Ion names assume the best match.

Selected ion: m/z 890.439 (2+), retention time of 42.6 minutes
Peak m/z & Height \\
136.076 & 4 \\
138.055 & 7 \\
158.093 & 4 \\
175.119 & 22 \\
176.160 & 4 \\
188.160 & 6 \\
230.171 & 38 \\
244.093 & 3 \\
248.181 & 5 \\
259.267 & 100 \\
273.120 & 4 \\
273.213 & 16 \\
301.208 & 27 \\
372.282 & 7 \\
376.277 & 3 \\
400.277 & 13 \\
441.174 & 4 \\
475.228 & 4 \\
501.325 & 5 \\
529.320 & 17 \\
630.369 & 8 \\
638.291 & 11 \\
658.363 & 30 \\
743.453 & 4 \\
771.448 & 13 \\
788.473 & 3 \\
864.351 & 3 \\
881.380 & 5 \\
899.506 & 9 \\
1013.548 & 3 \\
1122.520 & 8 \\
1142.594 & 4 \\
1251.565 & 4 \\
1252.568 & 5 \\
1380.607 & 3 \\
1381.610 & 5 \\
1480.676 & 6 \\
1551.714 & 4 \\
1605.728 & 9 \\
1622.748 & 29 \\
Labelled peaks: 175.119 y1+ +R, 475.228 y4+ +GQD, 638.291 y5+ +Y, 881.380 y7+ +NE, 1122.520 y9+ +LQ, 1251.565 y10+ +E, 1380.607 y11+ +E, 301.208 b1+ +(+229.16)-A, 400.277 b2+ +V, 529.320 b3+ +E, 658.363 b4+ +E, 771.448 b5+ +L, 899.506 b6+ +Q, 1013.548 b7+ +N, 1142.594 b8+ +E, 158.093 y1-NH3+, 273.120 y2-NH3+, 864.351 y7-NH3+, 273.213 a1+, 372.282 a2+, 501.325 a3+, 630.369 a4+, 743.453 a5+, 244.093 int(NE), 136.076 Y immonium, 230.171 cleaved tag, 1252.568 y10+ M+1, 1381.610 y11+ M+1
Top hit: (+229.16)-AVEELQNEYGQDR
Assignment confidence: very strong
Mods: a TMT 6/10/11-plex tag on the N-terminus; Molecular formula: C72[13C]4H119N20[15N]O28; Backbone bonds with an ion: 10 of 12; Organism: Bacillus subtilis; Neutral mass: 1778.863 Da

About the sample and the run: Source organism: Bacillus subtilis PY79. Conditions of this sample: strain: PY79; material: mature spores; extract: high pH reversed-phase peptide fraction; fraction: 1. Peptides were produced with trypsin as the protease. What were the spectra measured on? Orbitrap Fusion.